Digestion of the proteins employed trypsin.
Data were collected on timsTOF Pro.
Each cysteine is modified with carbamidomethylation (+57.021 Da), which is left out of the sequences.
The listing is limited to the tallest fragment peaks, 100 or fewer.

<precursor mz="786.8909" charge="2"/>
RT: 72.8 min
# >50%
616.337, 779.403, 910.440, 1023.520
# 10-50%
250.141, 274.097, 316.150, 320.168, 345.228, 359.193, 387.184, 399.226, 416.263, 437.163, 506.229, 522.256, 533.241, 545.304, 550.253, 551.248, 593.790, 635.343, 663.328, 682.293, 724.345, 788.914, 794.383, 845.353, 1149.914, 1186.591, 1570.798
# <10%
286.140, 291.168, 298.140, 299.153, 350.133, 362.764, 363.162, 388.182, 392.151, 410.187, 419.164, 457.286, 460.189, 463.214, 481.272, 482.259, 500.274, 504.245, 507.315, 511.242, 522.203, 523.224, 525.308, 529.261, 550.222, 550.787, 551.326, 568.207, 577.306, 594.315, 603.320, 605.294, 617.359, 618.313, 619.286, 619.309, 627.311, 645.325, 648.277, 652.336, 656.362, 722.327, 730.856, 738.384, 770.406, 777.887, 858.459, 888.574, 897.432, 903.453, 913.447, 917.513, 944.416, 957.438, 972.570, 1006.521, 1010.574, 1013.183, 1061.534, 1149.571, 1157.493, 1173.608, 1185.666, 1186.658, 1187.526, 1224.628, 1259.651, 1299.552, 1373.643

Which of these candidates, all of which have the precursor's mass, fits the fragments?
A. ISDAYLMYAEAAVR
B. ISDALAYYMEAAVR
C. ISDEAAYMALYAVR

Best fit: A
The counts of b and y ions that match are 15 for A, 9 for B and 2 for C.

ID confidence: 0.99
Assignments: {"298.14": "b3-H2O", "316.15": "b3", "345.23": "y3", "350.13": "int. DAY", "359.19": "a4", "387.18": "b4", "416.26": "y4", "437.16": "int. SDAY", "522.26": "a5", "545.30": "y5", "550.25": "b5", "593.79": "y10(2+)", "616.34": "y6", "635.34": "a6", "645.33": "b6-H2O", "663.33": "b6", "777.89": "prec-H2O(2+)", "779.40": "y7", "794.38": "b7", "910.44": "y8", "957.44": "b8", "1006.52": "y9-NH3", "1023.52": "y9", "1186.59": "y10"}